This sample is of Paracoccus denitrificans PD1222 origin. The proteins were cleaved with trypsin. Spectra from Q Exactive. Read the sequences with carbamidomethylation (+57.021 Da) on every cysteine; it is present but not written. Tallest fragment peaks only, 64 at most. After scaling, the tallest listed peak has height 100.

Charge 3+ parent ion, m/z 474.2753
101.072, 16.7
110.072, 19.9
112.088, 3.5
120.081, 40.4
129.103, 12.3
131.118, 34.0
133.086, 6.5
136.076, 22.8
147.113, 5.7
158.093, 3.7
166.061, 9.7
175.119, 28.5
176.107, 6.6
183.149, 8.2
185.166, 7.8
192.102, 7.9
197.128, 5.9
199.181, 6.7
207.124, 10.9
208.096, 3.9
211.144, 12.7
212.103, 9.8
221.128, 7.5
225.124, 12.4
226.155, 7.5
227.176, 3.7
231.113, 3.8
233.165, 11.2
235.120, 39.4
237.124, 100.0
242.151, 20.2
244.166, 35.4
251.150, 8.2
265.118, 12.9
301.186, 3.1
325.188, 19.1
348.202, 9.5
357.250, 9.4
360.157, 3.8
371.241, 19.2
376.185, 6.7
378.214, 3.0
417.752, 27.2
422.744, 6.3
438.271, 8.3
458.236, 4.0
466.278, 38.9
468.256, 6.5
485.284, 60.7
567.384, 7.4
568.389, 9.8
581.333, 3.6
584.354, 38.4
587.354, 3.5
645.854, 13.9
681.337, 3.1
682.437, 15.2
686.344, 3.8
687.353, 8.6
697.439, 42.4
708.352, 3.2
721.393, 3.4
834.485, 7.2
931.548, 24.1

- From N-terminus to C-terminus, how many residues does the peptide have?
  Residue count: 12.

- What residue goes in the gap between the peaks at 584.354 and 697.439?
  Subtraction gives 113.085, which matches the residue mass of leucine or isoleucine (L/I) (113.084).

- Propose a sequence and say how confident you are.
  IQFTPHLVPVNR (almost certain)

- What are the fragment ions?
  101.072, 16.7 [immonium Q]
110.072, 19.9 [immonium H]
112.088, 3.5 [immonium R-17]
120.081, 40.4 [immonium F]
129.103, 12.3 [n/a]
131.118, 34.0 [n/a]
133.086, 6.5 [n/a]
136.076, 22.8 [n/a]
147.113, 5.7 [n/a]
158.093, 3.7 [y1-17]
166.061, 9.7 [n/a]
175.119, 28.5 [y1]
176.107, 6.6 [n/a]
183.149, 8.2 [n/a]
185.166, 7.8 [n/a]
192.102, 7.9 [n/a]
197.128, 5.9 [internal VP]
199.181, 6.7 [n/a]
207.124, 10.9 [internal PH-28]
208.096, 3.9 [n/a]
211.144, 12.7 [n/a]
212.103, 9.8 [n/a]
221.128, 7.5 [n/a]
225.124, 12.4 [b2-17]
226.155, 7.5 [n/a]
227.176, 3.7 [n/a]
231.113, 3.8 [n/a]
233.165, 11.2 [n/a]
235.120, 39.4 [internal PH]
237.124, 100.0 [n/a]
242.151, 20.2 [b2]
244.166, 35.4 [n/a]
251.150, 8.2 [internal HL]
265.118, 12.9 [n/a]
301.186, 3.1 [n/a]
325.188, 19.1 [n/a]
348.202, 9.5 [internal PHL]
357.250, 9.4 [n/a]
360.157, 3.8 [n/a]
371.241, 19.2 [n/a]
376.185, 6.7 [n/a]
378.214, 3.0 [n/a]
417.752, 27.2 [y7^2]
422.744, 6.3 [n/a]
438.271, 8.3 [n/a]
458.236, 4.0 [n/a]
466.278, 38.9 [y8^2]
468.256, 6.5 [y4-17]
485.284, 60.7 [y4]
567.384, 7.4 [n/a]
568.389, 9.8 [n/a]
581.333, 3.6 [y10-18^2]
584.354, 38.4 [y5]
587.354, 3.5 [n/a]
645.854, 13.9 [y11-17^2]
681.337, 3.1 [n/a]
682.437, 15.2 [n/a]
686.344, 3.8 [n/a]
687.353, 8.6 [n/a]
697.439, 42.4 [y6]
708.352, 3.2 [n/a]
721.393, 3.4 [n/a]
834.485, 7.2 [n/a]
931.548, 24.1 [y8]